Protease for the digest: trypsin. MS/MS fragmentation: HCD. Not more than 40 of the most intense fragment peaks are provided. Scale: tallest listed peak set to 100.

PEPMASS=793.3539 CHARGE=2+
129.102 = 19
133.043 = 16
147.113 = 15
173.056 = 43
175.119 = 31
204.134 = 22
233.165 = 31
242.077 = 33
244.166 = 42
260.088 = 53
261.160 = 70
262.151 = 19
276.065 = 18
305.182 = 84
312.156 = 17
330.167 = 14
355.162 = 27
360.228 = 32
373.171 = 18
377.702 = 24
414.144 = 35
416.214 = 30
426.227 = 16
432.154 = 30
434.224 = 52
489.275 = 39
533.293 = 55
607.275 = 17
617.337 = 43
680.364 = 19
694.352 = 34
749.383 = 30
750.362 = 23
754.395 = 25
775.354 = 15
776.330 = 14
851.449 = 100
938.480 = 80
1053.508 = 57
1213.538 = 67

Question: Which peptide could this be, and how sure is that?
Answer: [Carbamyl]-ESLC[Carbamidomethyl]DSPHQNLSR
Estimated confidence: high, 99%

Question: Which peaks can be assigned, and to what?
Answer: 133.043 (C(cam) immonium), 173.056 (b1), 175.119 (y1), 242.077 (b2-H2O), 260.088 (b2), 262.151 (y2), 276.065 (int C[Carbamidomethyl]D), 355.162 (b3-H2O), 373.171 (b3), 377.702 (y6++), 426.227 (y7++), 489.275 (y4), 607.275 (y10++), 617.337 (y5), 754.395 (y6), 851.449 (y7), 938.480 (y8), 1053.508 (y9), 1213.538 (y10)